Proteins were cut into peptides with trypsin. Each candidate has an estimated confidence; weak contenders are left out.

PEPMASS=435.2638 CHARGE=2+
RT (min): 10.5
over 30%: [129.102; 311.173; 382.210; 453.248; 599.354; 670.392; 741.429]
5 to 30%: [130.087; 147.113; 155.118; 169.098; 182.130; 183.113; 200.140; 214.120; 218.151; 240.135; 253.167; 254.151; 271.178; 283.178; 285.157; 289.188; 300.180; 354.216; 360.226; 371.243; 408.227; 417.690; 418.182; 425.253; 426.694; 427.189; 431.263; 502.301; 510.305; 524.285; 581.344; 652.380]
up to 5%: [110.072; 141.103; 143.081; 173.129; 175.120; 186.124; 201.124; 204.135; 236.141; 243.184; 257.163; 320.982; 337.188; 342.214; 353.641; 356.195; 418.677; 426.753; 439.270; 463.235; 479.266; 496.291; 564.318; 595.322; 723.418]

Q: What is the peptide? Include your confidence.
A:
- KAAPAAAAAK (confidence 99%)

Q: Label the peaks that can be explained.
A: y1-H2O+ (129.102), y1-NH3+ (130.087), internal-AP-CO (141.103), internal-AA (143.081), y1+ (147.113), internal-AP (169.098), b2-H2O+ (182.130), b2-NH3+ (183.113), b2+ (200.140), y2-NH3+ (201.124), internal-AAA (214.120), y2+ (218.151), internal-AAP (240.135), a3+ (243.184), b3-H2O+ (253.167), b3-NH3+ (254.151), b3+ (271.178), internal-AAAA (285.157), y3+ (289.188), y7++ (300.180), internal-AAPA (311.173), y4-H2O+ (342.214), y4+ (360.226), internal-PAAAA (382.210), precursor-NH3++ (426.753), y5+ (431.263), b5+ (439.270), internal-PAAAAA (453.248), y6+ (502.301), b6+ (510.305), b7-NH3+ (564.318), b7+ (581.344), y7+ (599.354), b8+ (652.380), y8+ (670.392), b9+ (723.418), y9+ (741.429)

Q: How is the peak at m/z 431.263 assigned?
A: m/z 431.263 is identified as y5+, representing the last 5 residues (AAAAK), charge 1+.

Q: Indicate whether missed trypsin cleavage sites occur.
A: Yes; the enzyme missed 1, after K1.

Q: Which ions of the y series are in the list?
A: y1, y2, y3, y4, y5, y6, y7, y8 and y9.

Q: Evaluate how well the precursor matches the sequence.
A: The calculated m/z equals 435.2638; accordingly, the error equals 0.0 ppm.